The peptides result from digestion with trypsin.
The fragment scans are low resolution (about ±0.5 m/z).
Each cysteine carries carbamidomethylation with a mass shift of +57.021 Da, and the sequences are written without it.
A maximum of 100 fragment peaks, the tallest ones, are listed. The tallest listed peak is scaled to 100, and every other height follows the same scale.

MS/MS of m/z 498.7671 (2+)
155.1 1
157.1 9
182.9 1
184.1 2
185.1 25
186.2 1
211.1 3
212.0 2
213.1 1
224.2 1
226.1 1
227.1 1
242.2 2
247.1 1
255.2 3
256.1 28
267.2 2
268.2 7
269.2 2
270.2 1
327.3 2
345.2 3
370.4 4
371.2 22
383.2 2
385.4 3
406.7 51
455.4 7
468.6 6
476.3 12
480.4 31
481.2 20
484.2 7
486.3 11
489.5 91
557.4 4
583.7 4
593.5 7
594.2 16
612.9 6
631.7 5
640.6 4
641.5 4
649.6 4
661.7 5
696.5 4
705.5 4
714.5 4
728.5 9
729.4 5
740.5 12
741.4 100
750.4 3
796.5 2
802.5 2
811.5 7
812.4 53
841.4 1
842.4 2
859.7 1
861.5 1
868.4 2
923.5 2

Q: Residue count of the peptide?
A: Residue count: 9.

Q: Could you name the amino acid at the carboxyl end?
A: Lysine, written K.

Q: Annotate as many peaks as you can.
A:
y(6)+: 741.4
prec-H2O++: 489.5
y(7)+: 812.4
y(7)++: 406.7
y(2)+ or b(3)+: 256.1
b(2)+: 185.1
y(3)+: 371.2
a(2)+: 157.1
b(8)+: 842.4
y(1)+: 155.1

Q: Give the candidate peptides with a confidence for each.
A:
1) ALAPLCDTK[Label:13C(6)15N(2)], 0.90

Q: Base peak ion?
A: Peak at m/z 741.4, assigned y(6)+: the last 6 residues (PLCDTK), charge 1+.